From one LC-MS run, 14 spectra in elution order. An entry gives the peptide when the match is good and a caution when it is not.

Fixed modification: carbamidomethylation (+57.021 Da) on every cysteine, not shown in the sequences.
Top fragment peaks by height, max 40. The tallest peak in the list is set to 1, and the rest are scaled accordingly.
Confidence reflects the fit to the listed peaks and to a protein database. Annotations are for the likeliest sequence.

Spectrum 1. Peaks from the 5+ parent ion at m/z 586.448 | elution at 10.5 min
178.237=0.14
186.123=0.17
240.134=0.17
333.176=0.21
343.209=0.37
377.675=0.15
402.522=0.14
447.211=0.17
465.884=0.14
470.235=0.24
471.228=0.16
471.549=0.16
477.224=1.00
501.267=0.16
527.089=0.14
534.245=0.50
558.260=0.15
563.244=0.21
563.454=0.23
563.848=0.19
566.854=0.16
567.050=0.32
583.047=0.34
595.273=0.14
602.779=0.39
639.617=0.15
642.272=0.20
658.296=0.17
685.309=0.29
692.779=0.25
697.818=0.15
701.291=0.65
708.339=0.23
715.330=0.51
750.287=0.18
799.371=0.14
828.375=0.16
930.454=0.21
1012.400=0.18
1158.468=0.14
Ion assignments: 333.176 is y3 +ADK | 470.235 is y4 +H | 708.339 is y6 +TH | 447.211 is y8++ +NA | 534.245 is y10++ +SS | 602.779 is y11++ +H | 715.330 is y13++ +PQ | 477.224 is y13+++ | 558.260 is y15+++ +KD | 639.617 is y17+++ +DE | 186.123 is b2 +KG | 501.267 is b5 +SLD | 750.287 is b13++ | 658.296 is y12-NH3++ | 828.375 is y15-NH3++ | 685.309 is b7-H3PO4 | 1158.468 is b11-H3PO4 | 701.291 is b13-H3PO4++ | 566.854 is prec-H3PO4^5 | 583.047 is prec-NH3^5 | 567.050 is prec-H3PO4^5 13C
Suggested sequence: KGSLDS[Phospho]DNDDEKDPQHSSNATHHADK
Estimated confidence: 0.85
Alternatives: KGS[Phospho]LDSDNDDEKDPQHSSNATHHADK [0.15]
Matched intensity: 64%; Cleavages seen: 11 of 25; From protein: Anion exchange protein (Slc4a4, E9Q8N8); Organism: Mus musculus

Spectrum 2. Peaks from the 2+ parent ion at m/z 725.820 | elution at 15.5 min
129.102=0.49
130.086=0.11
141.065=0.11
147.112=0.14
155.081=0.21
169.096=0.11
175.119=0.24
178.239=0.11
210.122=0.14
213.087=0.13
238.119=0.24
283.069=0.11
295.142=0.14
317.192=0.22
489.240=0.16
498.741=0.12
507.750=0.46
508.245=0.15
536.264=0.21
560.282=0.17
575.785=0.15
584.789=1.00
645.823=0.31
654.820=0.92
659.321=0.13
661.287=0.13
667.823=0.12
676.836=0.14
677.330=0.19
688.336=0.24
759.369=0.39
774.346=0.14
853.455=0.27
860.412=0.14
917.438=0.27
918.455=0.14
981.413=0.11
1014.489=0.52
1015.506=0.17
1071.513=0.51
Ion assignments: 175.119 is y1 +R | 317.192 is y3 +AA | 489.240 is y5 +GD | 560.282 is y6 +A | 688.336 is y7 +Q | 759.369 is y8 +A | 860.412 is y9 +T | 917.438 is y10 +G | 1014.489 is y11 +P | 507.750 is y11++ | 1071.513 is y12 +G | 536.264 is y12++ | 584.789 is y13++ +P | 283.069 is b2 +TT[Phospho] | 498.741 is y11-H2O++ | 575.785 is y13-H2O++ | 676.836 is prec-H3PO4++ | 155.081 is PG internal
Suggested sequence: TT[Phospho]PGPGTAQAGDAAR
Estimated confidence: 0.75
Alternatives: T[Phospho]TPGPGTAQAGDAAR [0.25]
From protein: Synaptogyrin-3 (Syngr3, Q8R191); Organism: Mus musculus

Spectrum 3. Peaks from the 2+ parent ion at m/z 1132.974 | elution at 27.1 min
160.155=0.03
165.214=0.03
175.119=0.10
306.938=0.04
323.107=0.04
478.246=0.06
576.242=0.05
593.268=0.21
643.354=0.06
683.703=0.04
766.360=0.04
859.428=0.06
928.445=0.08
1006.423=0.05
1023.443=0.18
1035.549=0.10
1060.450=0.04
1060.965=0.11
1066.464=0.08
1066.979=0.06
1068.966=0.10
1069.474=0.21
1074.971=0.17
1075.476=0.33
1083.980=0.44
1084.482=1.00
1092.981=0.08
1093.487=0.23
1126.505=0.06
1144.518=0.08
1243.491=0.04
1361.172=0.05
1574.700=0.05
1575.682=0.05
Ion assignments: 175.119 is y1 +R | 643.354 is y6 | 859.428 is y8 +SE | 478.246 is b4 | 593.268 is b5 +D | 1023.443 is b9 | 1144.518 is y11-H3PO4 | 1574.700 is y15-H3PO4 | 576.242 is b5-NH3 | 1006.423 is b9-NH3 | 1083.980 is prec-H3PO4++ | 1084.482 is prec-H3PO4++ 13C
Suggested sequence: RASYDSVEDS[Phospho]SESENSPVAR
Estimated confidence: 0.50
Alternatives: RASYDSVEDSS[Phospho]ESENSPVAR [0.40]
From protein: Protein piccolo (Pclo, Q9QYX7); Organism: Mus musculus

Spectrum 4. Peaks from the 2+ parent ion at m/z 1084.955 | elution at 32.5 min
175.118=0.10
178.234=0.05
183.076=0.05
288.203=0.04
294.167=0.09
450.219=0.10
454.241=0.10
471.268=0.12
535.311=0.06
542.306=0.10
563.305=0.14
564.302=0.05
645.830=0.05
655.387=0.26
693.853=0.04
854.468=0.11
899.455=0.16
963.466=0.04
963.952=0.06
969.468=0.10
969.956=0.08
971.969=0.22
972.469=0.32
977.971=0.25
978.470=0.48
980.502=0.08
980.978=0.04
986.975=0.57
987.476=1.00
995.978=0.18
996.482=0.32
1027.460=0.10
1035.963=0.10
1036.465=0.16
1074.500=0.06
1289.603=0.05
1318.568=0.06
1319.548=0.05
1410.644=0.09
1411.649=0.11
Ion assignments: 175.118 is y1 +R | 471.268 is y4 +PAQ | 542.306 is y5 +A | 655.387 is y6 +I | 899.455 is y8 +ED | 294.167 is b2 +RH | 454.241 is y4-NH3 | 1410.644 is y13-H3PO4 | 450.219 is b4-H3PO4 | 563.305 is b5-H3PO4 | 1035.963 is prec-H3PO4++ | 1036.465 is prec-H3PO4++ 13C | 1411.649 is y13-H3PO4 13C
Suggested sequence: RHSS[Phospho]LPTES[Phospho]DEDIAPAQR
Estimated confidence: 0.45
Alternatives: RHS[Phospho]SLPTES[Phospho]DEDIAPAQR [0.25]; RHSS[Phospho]LPT[Phospho]ESDEDIAPAQR [0.10]; RHS[Phospho]SLPT[Phospho]ESDEDIAPAQR [0.05]
From protein: AP-3 complex subunit delta-1 (Ap3d1, O54774); Organism: Mus musculus

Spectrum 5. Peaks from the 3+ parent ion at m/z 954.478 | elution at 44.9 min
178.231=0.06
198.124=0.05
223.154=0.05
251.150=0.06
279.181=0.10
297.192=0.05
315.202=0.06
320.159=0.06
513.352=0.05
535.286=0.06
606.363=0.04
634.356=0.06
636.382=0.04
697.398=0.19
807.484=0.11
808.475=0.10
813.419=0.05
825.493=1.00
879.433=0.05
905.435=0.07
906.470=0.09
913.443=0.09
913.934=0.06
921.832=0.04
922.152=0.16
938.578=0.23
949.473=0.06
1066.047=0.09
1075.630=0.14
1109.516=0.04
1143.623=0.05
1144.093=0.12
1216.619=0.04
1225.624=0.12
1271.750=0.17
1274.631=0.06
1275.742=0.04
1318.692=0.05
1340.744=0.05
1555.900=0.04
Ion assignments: 513.352 is y4 | 825.493 is y7 +PSQ | 938.578 is y8 +I | 1075.630 is y9 +H | 1271.750 is y11 +PV | 636.382 is y11++ | 315.202 is b3 +KSV | 535.286 is b5 +YG | 634.356 is b6 +V | 807.484 is y7-H2O | 808.475 is y7-NH3 | 198.124 is b2-H2O | 297.192 is b3-H2O | 913.443 is b17-H3PO4++ | 606.363 is a6 | 223.154 is HI-CO internal | 251.150 is HI internal | 320.159 is VYG internal
Suggested sequence: KSVYGVTDETQSQS[Phospho]PVHIPSQPIRK
Estimated confidence: 0.70
Alternatives: KSVYGVTDETQS[Phospho]QSPVHIPSQPIRK [0.10]; KSVYGVT[Phospho]DETQSQSPVHIPSQPIRK [0.05]
From protein: Regulator of G-protein signaling 6 (Rgs6, Q9Z2H2); Organism: Mus musculus

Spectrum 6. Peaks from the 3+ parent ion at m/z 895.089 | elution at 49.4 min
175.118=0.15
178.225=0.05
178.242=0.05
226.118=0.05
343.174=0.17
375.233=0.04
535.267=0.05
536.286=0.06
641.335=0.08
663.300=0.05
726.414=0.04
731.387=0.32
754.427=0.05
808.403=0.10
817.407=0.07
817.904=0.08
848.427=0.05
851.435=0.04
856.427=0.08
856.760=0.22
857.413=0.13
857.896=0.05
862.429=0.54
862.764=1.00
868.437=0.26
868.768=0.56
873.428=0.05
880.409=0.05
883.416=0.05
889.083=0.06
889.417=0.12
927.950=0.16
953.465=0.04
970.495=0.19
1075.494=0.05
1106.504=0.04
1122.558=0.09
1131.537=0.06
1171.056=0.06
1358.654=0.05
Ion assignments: 175.118 is y1 +R | 375.233 is y3 +SL | 535.267 is y4 +C | 731.387 is y6 +PV | 536.286 is y9++ +PRS | 663.300 is y11++ +SS[Phospho] | 1171.056 is y21++ | 343.174 is b3 +RAD | 641.335 is b6 +ANL | 754.427 is b7 +L | 970.495 is b9 +TD | 1358.654 is b13 | 808.403 is y15-H3PO4++ | 953.465 is b9-NH3 | 927.950 is b18-H3PO4++ | 862.429 is prec-H3PO4+++ | 889.083 is prec-H2O+++ | 889.417 is prec-NH3+++ | 862.764 is prec-H3PO4+++ 13C
Suggested sequence: RADANLLTDTGTESS[Phospho]PRSPVCSLR
Estimated confidence: 0.50
Alternatives: RADANLLTDTGTESSPRS[Phospho]PVCSLR [0.30]; RADANLLTDTGTES[Phospho]SPRSPVCSLR [0.05]
From protein: Exosome complex component RRP46 (Exosc5, Q9CRA8); Organism: Mus musculus

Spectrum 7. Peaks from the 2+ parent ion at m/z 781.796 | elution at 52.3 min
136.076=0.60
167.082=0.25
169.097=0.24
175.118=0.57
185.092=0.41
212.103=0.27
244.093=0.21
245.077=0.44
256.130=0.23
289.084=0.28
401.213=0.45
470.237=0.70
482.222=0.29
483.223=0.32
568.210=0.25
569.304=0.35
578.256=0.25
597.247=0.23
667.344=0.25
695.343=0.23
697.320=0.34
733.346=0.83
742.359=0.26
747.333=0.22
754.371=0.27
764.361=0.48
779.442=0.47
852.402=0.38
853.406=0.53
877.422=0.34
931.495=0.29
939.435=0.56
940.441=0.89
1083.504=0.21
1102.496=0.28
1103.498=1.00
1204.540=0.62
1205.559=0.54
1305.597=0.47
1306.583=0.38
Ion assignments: 175.118 is y1 +R | 401.213 is y3 +PE | 568.210 is y4 +S[Phospho] | 877.422 is y7 +PLV | 289.084 is b2 +[Acetyl]-MD | 470.237 is y4-H3PO4 | 569.304 is y5-H3PO4 | 779.442 is y7-H3PO4
Suggested sequence: [Acetyl]-MDETS[Phospho]PLVS[Phospho]PER
Estimated confidence: 0.80
Alternatives: [Acetyl]-MDET[Phospho]SPLVS[Phospho]PER [0.15]
From protein: Phosphatidylinositol 4-kinase type 2-alpha (Pi4k2a, Q2TBE6); Organism: Mus musculus
Apparently also in the isolation window: AGQTTYSGVVDCFR [z=2] - 597.247 is y4 | 852.402 is y7 | 939.435 is y8 | 1102.496 is y9

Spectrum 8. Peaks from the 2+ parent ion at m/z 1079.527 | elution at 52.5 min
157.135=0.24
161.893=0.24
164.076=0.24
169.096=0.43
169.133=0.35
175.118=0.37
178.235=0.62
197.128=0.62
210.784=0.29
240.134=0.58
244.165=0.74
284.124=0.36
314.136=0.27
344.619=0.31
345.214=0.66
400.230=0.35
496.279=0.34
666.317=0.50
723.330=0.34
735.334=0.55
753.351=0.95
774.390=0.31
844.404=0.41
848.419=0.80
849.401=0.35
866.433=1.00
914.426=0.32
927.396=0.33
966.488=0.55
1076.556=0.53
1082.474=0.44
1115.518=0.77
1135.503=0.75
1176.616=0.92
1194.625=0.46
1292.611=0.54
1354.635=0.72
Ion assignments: 345.214 is y3 +PTK | 1082.474 is y10 | 1292.611 is y12 +PL | 666.317 is b6 | 753.351 is b7 +S | 866.433 is b8 +L | 1194.625 is y12-H3PO4 | 914.426 is y17-NH3++ | 735.334 is b7-H2O | 848.419 is b8-H2O | 849.401 is b8-NH3 | 157.135 is a2
Suggested sequence: ALEQSHSLPLPTPSSTS[Phospho]PTK
Estimated confidence: 0.60
Alternatives: ALEQSHSLPLPTPSS[Phospho]TSPTK [0.10]; ALEQSHSLPLPTPS[Phospho]STSPTK [0.10]; ALEQSHSLPLPTPSST[Phospho]SPTK [0.05]
From protein: Guanine nucleotide exchange factor DBS (Mcf2l, Q64096); Organism: Mus musculus

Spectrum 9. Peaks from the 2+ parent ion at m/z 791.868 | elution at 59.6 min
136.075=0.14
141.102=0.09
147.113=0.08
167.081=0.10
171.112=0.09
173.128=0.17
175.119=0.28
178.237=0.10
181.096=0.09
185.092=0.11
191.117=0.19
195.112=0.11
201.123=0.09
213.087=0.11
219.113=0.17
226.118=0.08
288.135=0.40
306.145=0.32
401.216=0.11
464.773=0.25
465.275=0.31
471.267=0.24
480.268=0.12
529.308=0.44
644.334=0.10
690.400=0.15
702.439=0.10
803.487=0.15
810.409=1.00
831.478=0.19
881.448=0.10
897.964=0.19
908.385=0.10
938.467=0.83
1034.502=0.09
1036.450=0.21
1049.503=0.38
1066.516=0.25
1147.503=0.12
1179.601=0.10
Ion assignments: 175.119 is y1 +R | 529.308 is y5 | 644.334 is y6 +D | 908.385 is y8 +PS[Phospho] | 1036.450 is y10 +GA | 219.113 is b2 +AF | 306.145 is b3 +S | 810.409 is y8-H3PO4 | 881.448 is y9-H3PO4 | 938.467 is y10-H3PO4 | 1066.516 is y11-H3PO4 | 1179.601 is y12-H3PO4 | 288.135 is b3-H2O | 401.216 is b4-H2O | 191.117 is a2 | 173.128 is SI-CO internal | 201.123 is SI internal | 226.118 is GAP internal
Suggested sequence: AFSIQGAPS[Phospho]DSGPLR
Estimated confidence: 0.99
Matched intensity: 60%; Cleavages seen: 7 of 14

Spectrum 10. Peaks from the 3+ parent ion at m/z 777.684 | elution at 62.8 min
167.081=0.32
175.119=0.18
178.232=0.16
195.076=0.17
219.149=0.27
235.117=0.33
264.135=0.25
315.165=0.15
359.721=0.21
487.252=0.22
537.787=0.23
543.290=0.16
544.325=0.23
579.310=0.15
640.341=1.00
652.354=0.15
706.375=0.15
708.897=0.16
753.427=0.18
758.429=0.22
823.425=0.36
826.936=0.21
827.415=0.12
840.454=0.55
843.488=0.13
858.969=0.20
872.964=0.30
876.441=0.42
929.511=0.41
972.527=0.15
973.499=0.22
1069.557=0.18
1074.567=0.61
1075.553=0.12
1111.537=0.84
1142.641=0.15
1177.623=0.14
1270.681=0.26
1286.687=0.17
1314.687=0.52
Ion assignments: 175.119 is y1 +R | 876.441 is y8 | 973.499 is y9 +P | 487.252 is y9++ | 219.149 is a2
Suggested sequence: VFSGGEDLEAVSS[Phospho]PPTSESLSR
Estimated confidence: 0.30
Alternatives: VFSGGEDLEAVS[Phospho]SPPTSESLSR [0.25]

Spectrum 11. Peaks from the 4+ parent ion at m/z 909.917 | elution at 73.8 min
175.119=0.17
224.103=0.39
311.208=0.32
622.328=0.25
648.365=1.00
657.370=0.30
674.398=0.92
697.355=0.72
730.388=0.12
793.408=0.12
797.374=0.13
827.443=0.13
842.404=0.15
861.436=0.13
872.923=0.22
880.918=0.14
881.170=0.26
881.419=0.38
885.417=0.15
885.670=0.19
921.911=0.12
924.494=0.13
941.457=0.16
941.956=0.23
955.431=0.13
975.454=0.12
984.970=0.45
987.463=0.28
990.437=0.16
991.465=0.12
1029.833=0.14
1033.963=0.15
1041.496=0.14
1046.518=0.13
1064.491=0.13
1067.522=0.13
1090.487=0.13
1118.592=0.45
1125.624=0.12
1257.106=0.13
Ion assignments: 175.119 is y1 +R | 674.398 is y6 | 697.355 is y12++ | 921.911 is y16++ | 990.437 is y17++ +H | 1033.963 is y18++ +S | 1090.487 is y19++ +I | 955.431 is b9 | 648.365 is y12-H3PO4++ | 872.923 is y16-H3PO4++ | 941.457 is y17-H3PO4++ | 984.970 is y18-H3PO4++ | 1041.496 is y19-H3PO4++ | 1257.106 is y24-H3PO4++ | 657.370 is b7-H3PO4 | 885.417 is prec-H3PO4++++ | 885.670 is prec-H3PO4++++ 13C | 941.956 is y17-H3PO4++ 13C
Suggested sequence: ATS[Phospho]LKSSEAAGSSSLISHCSSDPADRLS[Phospho]PFLAAR
Estimated confidence: 0.20
Alternatives: ATSLKS[Phospho]SEAAGSSSLISHCSSDPADRLS[Phospho]PFLAAR [0.20]; ATSLKSS[Phospho]EAAGSSSLISHCSSDPADRLS[Phospho]PFLAAR [0.20]; AT[Phospho]SLKSSEAAGSSSLISHCSSDPADRLS[Phospho]PFLAAR [0.15]

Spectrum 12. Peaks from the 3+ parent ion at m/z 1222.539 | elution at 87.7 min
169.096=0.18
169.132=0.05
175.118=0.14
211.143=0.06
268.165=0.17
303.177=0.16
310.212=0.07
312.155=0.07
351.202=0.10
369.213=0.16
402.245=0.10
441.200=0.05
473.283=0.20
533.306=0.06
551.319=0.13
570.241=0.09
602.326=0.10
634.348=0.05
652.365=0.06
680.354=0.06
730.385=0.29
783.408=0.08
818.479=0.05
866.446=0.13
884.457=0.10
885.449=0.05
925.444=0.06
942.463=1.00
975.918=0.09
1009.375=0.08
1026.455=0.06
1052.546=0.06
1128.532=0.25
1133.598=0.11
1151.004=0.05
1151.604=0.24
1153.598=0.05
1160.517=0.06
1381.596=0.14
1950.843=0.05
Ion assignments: 175.118 is y1 +R | 303.177 is y2 +Q | 402.245 is y3 +V | 473.283 is y4 +A | 602.326 is y5 +E | 730.385 is y6 +Q | 942.463 is y8 +PD | 1128.532 is y10 +GE | 551.319 is b6 | 652.365 is b7 +T | 783.408 is b8 +M | 884.457 is b9 +T | 1052.546 is b11 +PA | 1151.604 is b12 +V | 925.444 is y8-NH3 | 533.306 is b6-H2O | 866.446 is b9-H2O | 1133.598 is b12-H2O | 169.096 is PA internal | 211.143 is PL internal | 268.165 is PAV internal | 310.212 is PLV internal | 312.155 is PVD internal | 369.213 is TPAV internal | 441.200 is PVDE internal | 570.241 is PVDEE internal
Suggested sequence: GPSPLVTMTPAVPAVT[Phospho]PVDEESS[Phospho]DGEPDQEAVQR
Estimated confidence: 0.40
Alternatives: GPSPLVTMTPAVPAVT[Phospho]PVDEES[Phospho]SDGEPDQEAVQR [0.35]; GPSPLVTMTPAVPAVTPVDEES[Phospho]S[Phospho]DGEPDQEAVQR [0.15]
From protein: Serine/threonine-protein kinase SIK3 (Sik3, Q6P4S6); Organism: Mus musculus

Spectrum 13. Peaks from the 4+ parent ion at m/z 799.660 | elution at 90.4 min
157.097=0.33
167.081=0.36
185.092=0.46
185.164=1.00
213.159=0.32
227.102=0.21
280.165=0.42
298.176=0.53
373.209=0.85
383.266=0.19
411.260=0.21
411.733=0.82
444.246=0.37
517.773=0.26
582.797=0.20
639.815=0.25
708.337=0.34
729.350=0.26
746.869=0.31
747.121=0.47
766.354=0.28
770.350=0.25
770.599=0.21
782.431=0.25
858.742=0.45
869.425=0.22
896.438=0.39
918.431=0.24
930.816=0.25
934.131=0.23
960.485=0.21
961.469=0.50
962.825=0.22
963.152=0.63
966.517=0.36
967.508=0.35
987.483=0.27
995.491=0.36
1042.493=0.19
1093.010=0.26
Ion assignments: 373.209 is y3 +PEK | 444.246 is y4 +A | 782.431 is y7 +PLQ | 966.517 is y9 +PS | 213.159 is b2 +IV | 185.164 is a2 | 280.165 is PSL-H2O internal | 298.176 is PSL internal | 411.260 is PSLL internal
Suggested sequence: IVPSLLFNLQHVEEAESRS[Phospho]PSPLQAPEK
Estimated confidence: 0.30
Alternatives: IVPS[Phospho]LLFNLQHVEEAESRSPSPLQAPEK [0.20]; IVPSLLFNLQHVEEAES[Phospho]RSPSPLQAPEK [0.10]

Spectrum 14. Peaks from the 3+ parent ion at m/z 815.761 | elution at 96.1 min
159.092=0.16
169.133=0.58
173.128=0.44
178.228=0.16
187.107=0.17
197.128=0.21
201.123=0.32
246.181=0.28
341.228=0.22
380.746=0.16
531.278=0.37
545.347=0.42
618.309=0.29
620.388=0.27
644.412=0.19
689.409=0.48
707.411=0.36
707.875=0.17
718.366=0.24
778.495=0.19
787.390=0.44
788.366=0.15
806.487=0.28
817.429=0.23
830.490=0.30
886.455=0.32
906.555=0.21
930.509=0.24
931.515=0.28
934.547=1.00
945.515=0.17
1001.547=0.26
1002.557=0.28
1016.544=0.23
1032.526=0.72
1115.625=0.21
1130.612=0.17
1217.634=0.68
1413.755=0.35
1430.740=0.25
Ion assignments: 246.181 is y2 +VK | 545.347 is y4 +WL | 644.412 is y5 +V | 830.490 is y6 +W | 945.515 is y7 +D | 1016.544 is y8 +A | 1130.612 is y9 +N | 1217.634 is y10 +S | 1413.755 is y12 +PV | 341.228 is b3 +ARL | 718.366 is b6 +PS[Phospho]L | 1032.526 is b9 +SVQ | 620.388 is b6-H3PO4 | 707.411 is b7-H3PO4 | 787.390 is b7-H2O | 788.366 is b7-NH3 | 806.487 is b8-H3PO4 | 886.455 is b8-H2O | 934.547 is b9-H3PO4 | 169.133 is PV-CO internal | 173.128 is LS-CO internal | 187.107 is SV internal | 197.128 is PV internal | 201.123 is LS internal | 159.092 is Imm-W
Suggested sequence: ARLPS[Phospho]LSVQPVSNADWVWLVK
Estimated confidence: 0.99
Matched intensity: 70%; Cleavages seen: 11 of 20; From protein: Brefeldin A-inhibited guanine nucleotide-exchange protein 3 (Arfgef3, Q3UGY8); Organism: Mus musculus

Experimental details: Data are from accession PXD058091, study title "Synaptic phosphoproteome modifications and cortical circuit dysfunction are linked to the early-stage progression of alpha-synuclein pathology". Sample source (organism): Mus musculus. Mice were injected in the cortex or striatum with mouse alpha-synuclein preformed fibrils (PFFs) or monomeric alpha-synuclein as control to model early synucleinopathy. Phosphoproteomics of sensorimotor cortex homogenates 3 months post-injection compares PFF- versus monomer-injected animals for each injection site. Recorded for this sample: strain: C57; material: sensorimotor cortex homogenate; treatment: alpha-synuclein preformed fibrils; time: 3 months post-injection; extract: phosphopeptide enrichment (PolyMAC). Proteins were subjected to digestion with trypsin. Spectra from Orbitrap Fusion Lumos, fragmentation method HCD.